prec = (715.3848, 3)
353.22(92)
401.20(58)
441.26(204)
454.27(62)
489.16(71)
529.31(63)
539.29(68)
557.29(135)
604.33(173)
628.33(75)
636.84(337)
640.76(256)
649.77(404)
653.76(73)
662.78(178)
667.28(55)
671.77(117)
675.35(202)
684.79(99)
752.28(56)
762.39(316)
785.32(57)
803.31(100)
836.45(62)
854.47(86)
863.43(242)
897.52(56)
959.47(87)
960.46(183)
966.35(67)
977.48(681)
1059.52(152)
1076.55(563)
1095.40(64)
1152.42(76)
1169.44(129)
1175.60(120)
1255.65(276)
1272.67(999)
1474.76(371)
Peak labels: 675.35 = y5, 762.39 = y6 +S, 863.43 = y7 +T, 977.48 = y8 +N, 1076.55 = y9 +V, 1175.60 = y10 +V, 1272.67 = y11 +P, 636.84 = y11²⁺, 1474.76 = y13 +TT, 557.29 = b6, 959.47 = y8-H2O, 960.46 = y8-NH3, 1059.52 = y9-NH3, 1255.65 = y11-NH3, 628.33 = y11-NH3²⁺, 353.22 = b4-H2O, 539.29 = b6-H2O, 854.47 = b9-H2O
Putative peptide: GIVTDAITTPVVNTSAYFFK - 90%
Modified residues: none
Formula: C100H154N22O30
Mass error: +5.8 ppm
Bond coverage: 9 of 19
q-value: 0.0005
Neutral mass: 2143.133 Da

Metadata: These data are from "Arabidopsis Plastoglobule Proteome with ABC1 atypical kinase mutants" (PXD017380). Derived from Arabidopsis thaliana. Sample conditions: strain: Col-0; time: 2.5 weeks growth; medium: soil, 16 hour photoperiod. Proteins were cut into peptides with trypsin. Run on Q Exactive.